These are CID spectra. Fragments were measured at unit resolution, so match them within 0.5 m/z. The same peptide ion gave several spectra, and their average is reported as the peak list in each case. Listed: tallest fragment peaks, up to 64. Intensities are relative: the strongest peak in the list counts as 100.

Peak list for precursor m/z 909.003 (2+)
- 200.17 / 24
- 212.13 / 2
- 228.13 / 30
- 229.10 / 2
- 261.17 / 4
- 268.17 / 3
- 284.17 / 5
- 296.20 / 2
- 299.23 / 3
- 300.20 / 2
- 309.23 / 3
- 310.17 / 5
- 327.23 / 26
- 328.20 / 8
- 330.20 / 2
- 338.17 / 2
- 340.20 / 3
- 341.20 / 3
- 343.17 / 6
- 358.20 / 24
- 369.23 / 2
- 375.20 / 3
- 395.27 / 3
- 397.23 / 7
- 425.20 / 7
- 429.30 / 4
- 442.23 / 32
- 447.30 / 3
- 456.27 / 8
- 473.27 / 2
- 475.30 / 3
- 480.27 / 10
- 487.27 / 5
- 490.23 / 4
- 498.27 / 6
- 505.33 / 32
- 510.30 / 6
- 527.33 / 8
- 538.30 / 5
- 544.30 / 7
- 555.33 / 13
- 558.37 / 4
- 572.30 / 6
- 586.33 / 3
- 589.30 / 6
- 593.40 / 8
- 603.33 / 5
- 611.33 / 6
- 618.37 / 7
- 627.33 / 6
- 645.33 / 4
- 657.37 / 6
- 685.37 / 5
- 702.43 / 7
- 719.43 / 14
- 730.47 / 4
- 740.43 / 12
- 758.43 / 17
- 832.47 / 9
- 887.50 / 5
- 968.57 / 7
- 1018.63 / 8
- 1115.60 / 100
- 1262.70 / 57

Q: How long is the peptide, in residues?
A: Residues: 15.

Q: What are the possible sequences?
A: NLVDIFPWLTIFPNK
How sure: very strong

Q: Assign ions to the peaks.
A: a2 (200.17), b2 (228.13), y2 (261.17), a3 (299.23), b3-H2O (309.23), b3-NH3 (310.17), b3 (327.23), y3-H2O (340.20), y3-NH3 (341.20), y3 (358.20), b4-NH3 (425.20), b4 (442.23), y4-H2O (487.27), y4 (505.33), a5 (527.33), b5-NH3 (538.30), b5 (555.33), y9(2+) (558.37), y5 (618.37), b6-NH3 (685.37), y6 (719.43), y7 (832.47), b8-NH3 (968.57), y8 (1018.63), y9 (1115.60), y10 (1262.70)

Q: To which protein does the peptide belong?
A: Steroid 17-alpha-hydroxylase/17,20 lyase (Cyp17a1, P11715), residues 212 to 226.

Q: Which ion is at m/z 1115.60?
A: The ion at m/z 1115.60 is y9, corresponding to the last 9 residues (PWLTIFPNK), charge 1+.

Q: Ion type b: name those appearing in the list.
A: b2, b3, b4 and b5.

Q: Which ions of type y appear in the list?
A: y2, y3, y4, y5, y6, y7, y8, y9 and y10.